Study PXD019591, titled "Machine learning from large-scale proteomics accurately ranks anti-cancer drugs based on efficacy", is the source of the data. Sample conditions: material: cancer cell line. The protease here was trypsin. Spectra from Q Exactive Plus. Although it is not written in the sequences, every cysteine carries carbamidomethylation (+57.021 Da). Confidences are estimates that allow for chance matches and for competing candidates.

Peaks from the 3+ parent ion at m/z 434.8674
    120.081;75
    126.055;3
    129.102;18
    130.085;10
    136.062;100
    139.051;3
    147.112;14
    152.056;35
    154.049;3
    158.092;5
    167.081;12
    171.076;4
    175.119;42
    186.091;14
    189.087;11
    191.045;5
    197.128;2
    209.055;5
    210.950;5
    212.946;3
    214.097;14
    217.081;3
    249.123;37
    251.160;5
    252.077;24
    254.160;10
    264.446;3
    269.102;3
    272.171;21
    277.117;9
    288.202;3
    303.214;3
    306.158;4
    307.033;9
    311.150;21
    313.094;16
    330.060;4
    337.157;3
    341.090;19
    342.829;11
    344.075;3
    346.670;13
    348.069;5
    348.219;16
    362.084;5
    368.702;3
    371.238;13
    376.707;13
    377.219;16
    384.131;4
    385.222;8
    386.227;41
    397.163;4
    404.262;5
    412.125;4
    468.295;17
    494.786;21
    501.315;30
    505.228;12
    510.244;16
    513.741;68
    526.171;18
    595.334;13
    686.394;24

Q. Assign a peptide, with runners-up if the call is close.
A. FEPY(+79.97)ANPTKR [99%]

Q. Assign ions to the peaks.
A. 120.08 Imm-F | 158.09 y1-NH3 | 175.12 y1 | 249.12 a2 | 251.16 y4^2+ | 277.12 b2 | 303.21 y2 | 342.83 y8^3+ | 404.26 y3 | 412.13 int(PY(+79.97)A) | 501.32 y4 | 505.23 y8-NH3^2+ | 513.74 y8^2+ | 526.17 int(PY(+79.97)AN) | 686.39 y6